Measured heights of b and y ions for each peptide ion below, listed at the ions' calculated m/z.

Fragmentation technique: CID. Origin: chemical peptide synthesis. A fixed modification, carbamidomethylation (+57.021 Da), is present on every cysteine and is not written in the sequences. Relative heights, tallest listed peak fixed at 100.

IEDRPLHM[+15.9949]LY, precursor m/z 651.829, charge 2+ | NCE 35
182.081	1	y1
243.134	10	b2
295.165	14	y2
306.161	1	b5 2+
358.161	7	b3
395.202	1	y6 2+
431.233	6	b7 2+
442.201	73	y3
473.252	3	y7 2+
504.750	22	b8 2+
514.262	4	b4
561.292	100	b9 2+
579.260	3	y4
595.287	15	y9 2+
611.315	5	b5
692.344	1	y5
724.399	2	b6
789.396	3	y6
861.458	82	b7
945.497	2	y7
1008.493	22	b8
1060.524	5	y8
1121.577	55	b9
1189.567	2	y9

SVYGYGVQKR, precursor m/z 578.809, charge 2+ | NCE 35
175.119	2	y1
187.108	2	b2
294.185	1	y5 2+
303.214	2	y2
350.171	1	b3
375.716	3	y6 2+
404.227	10	y7 2+
407.193	3	b4
431.272	5	y3
485.759	100	y8 2+
530.341	4	y4
535.293	4	y9 2+
570.256	6	b5
587.362	20	y5
627.277	1	b6
726.346	1	b7
750.426	11	y6
807.447	20	y7
854.404	1	b8
970.510	17	y8
982.499	1	b9
1069.579	1	y9

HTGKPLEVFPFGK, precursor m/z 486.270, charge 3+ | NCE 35
147.113	3	y1
148.571	1	b3 2+
176.105	1	y3 2+
204.134	16	y2
212.619	2	b4 2+
224.631	2	y4 2+
239.114	17	b2
261.145	4	b5 2+
296.135	2	b3
298.166	6	y5 2+
317.687	17	b6 2+
347.700	1	y6 2+
351.203	8	y3
382.208	18	b7 2+
412.221	2	y7 2+
424.230	13	b4
431.743	14	b8 2+
448.255	70	y4
468.763	11	y8 2+
521.283	1	b5
553.803	7	b10 2+
581.337	6	y10 2+
595.324	66	y5
609.848	49	y11 2+
627.338	16	b11 2+
634.367	8	b6
655.848	45	b12 2+
660.372	100	y12 2+
694.392	67	y6
763.410	5	b7
823.435	47	y7
862.478	2	b8
936.519	6	y8
1009.547	4	b9
1033.572	36	y9
1106.599	1	b10
1161.667	1	y10

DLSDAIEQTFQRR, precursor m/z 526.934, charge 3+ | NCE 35
166.114	1	y2 2+
175.119	1	y1
229.118	13	b2
230.143	1	y3 2+
303.677	1	y4 2+
316.150	2	b3
331.220	1	y2
354.201	1	y5 2+
418.230	1	y6 2+
431.177	2	b4
482.752	11	y7 2+
502.214	2	b5
539.294	10	y8 2+
574.812	7	y9 2+
606.347	1	y4
615.298	1	b6
632.326	19	y10 2+
675.842	100	y11 2+
702.841	1	b12 2+
707.395	1	y5
732.384	1	y12 2+
744.341	1	b7
835.453	1	y6
872.400	1	b8
973.447	1	b9
1120.516	1	b10

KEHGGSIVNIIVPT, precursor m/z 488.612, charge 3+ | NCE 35
217.118	71	y2
226.616	1	b4 2+
258.145	1	b2
298.643	5	b6 2+
316.187	6	y3
429.271	1	y4
452.225	1	b4
542.355	1	y5
574.825	33	b11 2+
596.279	1	b6
603.846	1	y12 2+
624.359	100	b12 2+
656.398	3	y6
668.367	1	y13 2+
672.885	6	b13 2+
709.363	4	b7
755.466	1	y7
808.431	3	b8
868.550	1	y8
922.474	1	b9
955.582	1	y9
1035.558	1	b10
1148.642	1	b11

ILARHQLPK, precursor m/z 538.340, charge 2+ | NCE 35
227.175	4	b2
243.158	1	y4 2+
244.166	35	y2
298.213	1	b3
357.250	4	y3
360.219	7	b6 2+
389.738	1	y6 2+
416.761	13	b7 2+
425.256	5	y7 2+
454.314	4	b4
465.288	9	b8 2+
481.798	5	y8 2+
485.308	3	y4
591.373	6	b5
622.367	3	y5
719.431	12	b6
778.468	1	y6
832.515	100	b7
849.505	6	y7
929.568	1	b8
962.589	1	y8

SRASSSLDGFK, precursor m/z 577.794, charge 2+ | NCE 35
244.140	3	b2
245.124	1	b5 2+
290.160	1	y5 2+
294.181	7	y2
315.178	2	b3
345.182	1	b7 2+
351.203	58	y3
377.193	1	y7 2+
402.210	2	b4
402.696	2	b8 2+
420.709	6	y8 2+
431.207	2	b9 2+
456.227	1	y9 2+
466.230	29	y4
489.242	3	b5
504.741	2	b10 2+
534.278	2	y10 2+
579.314	1	y5
666.346	2	y6
689.358	35	b7
753.378	2	y7
804.385	100	b8
840.410	6	y8
861.406	25	b9
911.447	11	y9
1008.474	22	b10
1067.548	1	y10

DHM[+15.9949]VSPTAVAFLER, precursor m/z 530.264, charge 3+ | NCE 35
175.119	2	y1
200.568	1	b3 2+
209.126	1	y3 2+
253.093	1	b2
282.661	1	y4 2+
293.618	1	b5 2+
304.162	14	y2
318.179	4	y5 2+
342.145	1	b6 2+
367.713	7	y6 2+
392.668	3	b7 2+
400.129	1	b3
403.232	3	y7 2+
417.246	18	y3
428.187	18	b8 2+
477.721	44	b9 2+
499.197	4	b4
502.282	8	y9 2+
513.240	100	b10 2+
564.314	63	y4
586.229	3	b5
586.774	17	b11 2+
595.332	1	y11 2+
635.351	47	y5
643.316	28	b12 2+
668.850	1	y12 2+
683.282	1	b6
707.837	8	b13 2+
734.420	11	y6
784.329	2	b7
805.457	2	y7
855.367	11	b8
906.504	1	y8
954.435	2	b9
1003.557	1	y9
1025.472	1	b10
1172.541	1	b11

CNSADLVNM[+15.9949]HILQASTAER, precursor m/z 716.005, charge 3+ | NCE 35
275.081	14	b2
282.143	1	y5 2+
304.162	1	y2
362.113	7	b3
375.199	4	y3
381.691	1	y7 2+
433.150	3	b4
438.233	4	y8 2+
476.246	8	y4
494.775	1	y9 2+
548.177	13	b5
563.278	16	y5
563.304	16	y10 2+
579.737	5	b10 2+
634.315	18	y6
636.279	16	b11 2+
661.261	4	b6
692.821	11	b12 2+
693.843	84	y12 2+
743.378	45	y13 2+
756.850	5	b13 2+
760.329	7	b7
762.374	23	y7
792.369	5	b14 2+
799.920	74	y14 2+
835.885	4	b15 2+
857.433	65	y15 2+
874.372	2	b8
875.458	26	y8
886.409	3	b16 2+
892.952	60	y16 2+
921.927	1	b17 2+
936.468	100	y17 2+
986.449	4	b18 2+
988.542	7	y9
993.489	10	y18 2+
1021.408	1	b9
1125.601	3	y10
1158.467	1	b10
1271.551	1	b11
1272.636	1	y11
1384.635	1	b12
1386.679	1	y12
1583.730	1	b14

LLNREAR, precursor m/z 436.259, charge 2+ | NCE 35
175.119	100	y1
227.175	4	b2
246.156	53	y2
249.163	1	b4 2+
266.154	1	y4 2+
323.175	2	y5 2+
341.218	6	b3
349.203	2	b6 2+
375.199	4	y3
379.717	7	y6 2+
497.319	7	b4
531.300	3	y4
626.362	54	b5
645.343	2	y5
697.399	10	b6
758.427	1	y6